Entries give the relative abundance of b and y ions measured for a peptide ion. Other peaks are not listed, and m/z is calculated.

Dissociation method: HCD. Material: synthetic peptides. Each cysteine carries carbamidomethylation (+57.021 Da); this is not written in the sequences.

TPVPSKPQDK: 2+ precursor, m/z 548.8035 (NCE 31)
peak 147.1128 / 0.08 y1
peak 199.1077 / 0.48 b2
peak 262.1397 / 0.04 y2
peak 298.1761 / 0.45 b3
peak 308.1767 / 0.01 y5(2+)
peak 354.2080 / 0.01 b7(2+)
peak 390.1983 / 0.01 y3
peak 395.2289 / 0.01 b4
peak 400.2191 / 0.40 y7(2+)
peak 418.2372 / 0.01 b8(2+)
peak 449.7533 / 0.13 y8(2+)
peak 475.7507 / 0.01 b9(2+)
peak 482.2609 / 0.01 b5
peak 487.2511 / 0.28 y4
peak 498.2797 / 0.06 y9(2+)
peak 615.3461 / 0.03 y5
peak 702.3781 / 0.09 y6
peak 799.4308 / 1.00 y7
peak 835.4672 / 0.01 b8
peak 898.4993 / 0.15 y8
peak 950.4942 / 0.02 b9
peak 995.5520 / 0.01 y9

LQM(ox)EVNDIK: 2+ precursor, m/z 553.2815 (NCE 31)
peak 147.1128 / 0.96 y1
peak 242.1499 / 0.74 b2
peak 260.1969 / 0.67 y2
peak 375.2238 / 0.12 y3
peak 389.1853 / 0.10 b3
peak 432.7102 / 0.01 y7(2+)
peak 489.2667 / 0.31 y4
peak 496.7395 / 0.20 y8(2+)
peak 518.2279 / 0.07 b4
peak 588.3351 / 0.15 y5
peak 617.2963 / 0.04 b5
peak 717.3777 / 0.42 y6
peak 731.3392 / 0.02 b6
peak 846.3662 / 0.09 b7
peak 864.4131 / 1.00 y7
peak 992.4717 / 0.05 y8

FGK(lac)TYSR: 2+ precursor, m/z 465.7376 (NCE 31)
peak 175.1190 / 0.14 y1
peak 205.0972 / 0.17 b2
peak 262.1510 / 0.14 y2
peak 363.6927 / 0.18 y5(2+)
peak 392.2034 / 0.02 y6(2+)
peak 405.2133 / 0.25 b3
peak 425.2143 / 0.33 y3
peak 506.2609 / 0.02 b4
peak 526.2620 / 0.90 y4
peak 669.3243 / 0.01 b5
peak 726.3781 / 0.39 y5
peak 783.3995 / 1.00 y6